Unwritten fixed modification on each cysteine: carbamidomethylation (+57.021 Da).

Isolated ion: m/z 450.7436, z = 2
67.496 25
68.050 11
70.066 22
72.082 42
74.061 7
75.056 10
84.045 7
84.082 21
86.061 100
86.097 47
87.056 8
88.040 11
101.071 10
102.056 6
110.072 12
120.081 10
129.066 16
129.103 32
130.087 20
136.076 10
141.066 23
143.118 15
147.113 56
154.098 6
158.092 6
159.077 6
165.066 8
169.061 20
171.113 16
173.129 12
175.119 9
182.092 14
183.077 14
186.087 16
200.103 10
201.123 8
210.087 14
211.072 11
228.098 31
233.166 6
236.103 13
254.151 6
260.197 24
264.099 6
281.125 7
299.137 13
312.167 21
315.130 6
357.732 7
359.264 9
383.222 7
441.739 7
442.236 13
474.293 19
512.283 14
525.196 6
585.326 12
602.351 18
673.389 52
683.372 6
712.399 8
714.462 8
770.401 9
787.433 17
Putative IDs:
- (ac)-ANAQDVLK, 75%
Peak annotations: 72.082 is immonium V; 84.045 is immonium Q-NH3; 84.082 is immonium K-NH3; 86.061 is a1; 86.097 is immonium L/I; 87.056 is immonium N; 88.040 is immonium D; 101.071 is immonium Q; 129.103 is y1-H2O; 130.087 is y1-NH3; 147.113 is y1; 158.092 is int(NA-CO); 186.087 is int(NA); 200.103 is a2; 210.087 is b2-H2O; 211.072 is b2-NH3; 228.098 is b2; 260.197 is y2; 281.125 is b3-H2O; 299.137 is b3; 315.130 is int(AQD); 359.264 is y3; 441.739 is p-H2O++; 474.293 is y4; 525.196 is b5-NH3; 585.326 is y5-NH3; 602.351 is y5; 673.389 is y6; 770.401 is y7-NH3; 787.433 is y7

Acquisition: The study's record names Caenorhabditis briggsae and Pristionchus pacificus. Protease used: trypsin. These are HCD spectra acquired on Q Exactive Plus.